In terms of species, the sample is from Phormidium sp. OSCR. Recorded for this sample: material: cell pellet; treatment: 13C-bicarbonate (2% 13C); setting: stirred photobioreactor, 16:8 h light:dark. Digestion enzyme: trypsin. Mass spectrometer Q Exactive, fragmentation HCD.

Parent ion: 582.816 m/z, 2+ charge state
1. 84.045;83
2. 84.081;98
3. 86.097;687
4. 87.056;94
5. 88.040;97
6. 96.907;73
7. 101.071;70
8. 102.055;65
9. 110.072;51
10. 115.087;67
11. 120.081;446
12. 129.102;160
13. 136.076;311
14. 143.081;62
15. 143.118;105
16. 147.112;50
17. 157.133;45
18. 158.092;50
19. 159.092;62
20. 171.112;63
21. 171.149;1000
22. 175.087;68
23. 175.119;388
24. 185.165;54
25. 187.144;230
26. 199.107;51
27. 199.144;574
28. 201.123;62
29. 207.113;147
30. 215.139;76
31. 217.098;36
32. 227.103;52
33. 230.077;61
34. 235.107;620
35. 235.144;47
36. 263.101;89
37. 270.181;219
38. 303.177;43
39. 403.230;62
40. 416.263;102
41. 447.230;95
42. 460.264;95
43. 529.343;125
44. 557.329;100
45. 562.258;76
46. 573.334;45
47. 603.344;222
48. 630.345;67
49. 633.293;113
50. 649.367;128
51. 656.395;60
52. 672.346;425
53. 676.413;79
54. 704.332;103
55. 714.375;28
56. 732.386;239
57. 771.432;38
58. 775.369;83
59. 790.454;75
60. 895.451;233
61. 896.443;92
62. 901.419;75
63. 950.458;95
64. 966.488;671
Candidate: VVAYESLLDR - firm
Modified residues: none
Measured neutral mass: 1163.617 Da
Residues whose order the peaks leave open: S6-L7, L8-D9
Labelled peaks:
1. 84.045;83 = E-H2O immonium
2. 84.081;98 = ?
3. 86.097;687 = L/I immonium
4. 87.056;94 = ?
5. 88.040;97 = D immonium
6. 96.907;73 = ?
7. 101.071;70 = ?
8. 102.055;65 = E immonium
9. 110.072;51 = ?
10. 115.087;67 = ?
11. 120.081;446 = ?
12. 129.102;160 = ?
13. 136.076;311 = Y immonium
14. 143.081;62 = ?
15. 143.118;105 = internal-VA-CO
16. 147.112;50 = ?
17. 157.133;45 = ?
18. 158.092;50 = y1-NH3
19. 159.092;62 = ?
20. 171.112;63 = internal-VA
21. 171.149;1000 = a2
22. 175.087;68 = ?
23. 175.119;388 = y1
24. 185.165;54 = ?
25. 187.144;230 = ?
26. 199.107;51 = ?
27. 199.144;574 = b2
28. 201.123;62 = internal-SL
29. 207.113;147 = internal-AY-CO
30. 215.139;76 = ?
31. 217.098;36 = ?
32. 227.103;52 = ?
33. 230.077;61 = ?
34. 235.107;620 = internal-AY
35. 235.144;47 = ?
36. 263.101;89 = ?
37. 270.181;219 = b3
38. 303.177;43 = ?
39. 403.230;62 = y3
40. 416.263;102 = ?
41. 447.230;95 = ?
42. 460.264;95 = ?
43. 529.343;125 = ?
44. 557.329;100 = ?
45. 562.258;76 = ?
46. 573.334;45 = ?
47. 603.344;222 = y5
48. 630.345;67 = ?
49. 633.293;113 = ?
50. 649.367;128 = ?
51. 656.395;60 = ?
52. 672.346;425 = ?
53. 676.413;79 = ?
54. 704.332;103 = ?
55. 714.375;28 = y6-H2O
56. 732.386;239 = y6
57. 771.432;38 = ?
58. 775.369;83 = ?
59. 790.454;75 = ?
60. 895.451;233 = y7
61. 896.443;92 = ?
62. 901.419;75 = ?
63. 950.458;95 = ?
64. 966.488;671 = y8